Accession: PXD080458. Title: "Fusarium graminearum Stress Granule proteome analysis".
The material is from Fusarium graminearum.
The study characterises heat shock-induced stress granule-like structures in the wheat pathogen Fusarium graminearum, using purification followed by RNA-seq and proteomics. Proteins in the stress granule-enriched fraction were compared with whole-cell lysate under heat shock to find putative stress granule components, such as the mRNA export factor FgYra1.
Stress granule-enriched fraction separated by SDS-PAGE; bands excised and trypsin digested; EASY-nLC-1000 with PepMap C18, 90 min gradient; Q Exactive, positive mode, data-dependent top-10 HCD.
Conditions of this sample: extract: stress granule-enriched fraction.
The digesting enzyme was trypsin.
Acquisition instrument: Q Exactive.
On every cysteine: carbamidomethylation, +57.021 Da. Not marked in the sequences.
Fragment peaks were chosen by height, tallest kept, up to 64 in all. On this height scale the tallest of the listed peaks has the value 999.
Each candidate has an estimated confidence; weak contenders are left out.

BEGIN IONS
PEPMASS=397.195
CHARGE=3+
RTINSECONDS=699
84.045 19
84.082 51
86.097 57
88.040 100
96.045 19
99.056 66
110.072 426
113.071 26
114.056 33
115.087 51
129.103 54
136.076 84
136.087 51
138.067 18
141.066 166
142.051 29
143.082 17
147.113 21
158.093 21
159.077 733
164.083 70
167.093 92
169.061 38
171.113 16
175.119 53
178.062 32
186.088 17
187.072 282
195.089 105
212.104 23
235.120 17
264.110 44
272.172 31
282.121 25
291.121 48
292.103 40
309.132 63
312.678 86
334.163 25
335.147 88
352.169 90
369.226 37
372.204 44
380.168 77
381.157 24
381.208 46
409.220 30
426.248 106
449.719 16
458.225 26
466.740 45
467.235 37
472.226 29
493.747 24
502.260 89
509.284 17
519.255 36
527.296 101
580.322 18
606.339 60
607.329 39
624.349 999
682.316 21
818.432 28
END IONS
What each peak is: 175.119 -> y1 +R | 272.172 -> y2 +P | 369.226 -> y3 +P | 426.248 -> y4 +G | 527.296 -> y5 +T | 624.349 -> y6 +P | 312.678 -> y6 2+ | 381.208 -> y7 2+ +H | 818.432 -> y8 +G | 466.740 -> y9 2+ +N | 502.260 -> y10 2+ +A | 187.072 -> b2 +DA | 158.093 -> y1-NH3 | 409.220 -> y4-NH3 | 509.284 -> y5-H2O | 606.339 -> y6-H2O | 372.204 -> y7-H2O 2+ | 458.225 -> y9-NH3 2+ | 493.747 -> y10-NH3 2+ | 169.061 -> b2-H2O | 88.040 -> a1 | 159.077 -> a2 | 115.087 -> int(AA-CO) | 143.082 -> int(AA) | 167.093 -> int(GH-CO) | 186.088 -> int(AN) | 195.089 -> int(GH) | 235.120 -> int(HP) | 309.132 -> int(NGH) | 380.168 -> int(ANGH) | 110.072 -> imm H
Assignment: DAANGHPTGPPR
Reliability: near certain, 99%
PTMs: none
Calculated mass: 1188.5636 Da
Bond coverage: 10 of 11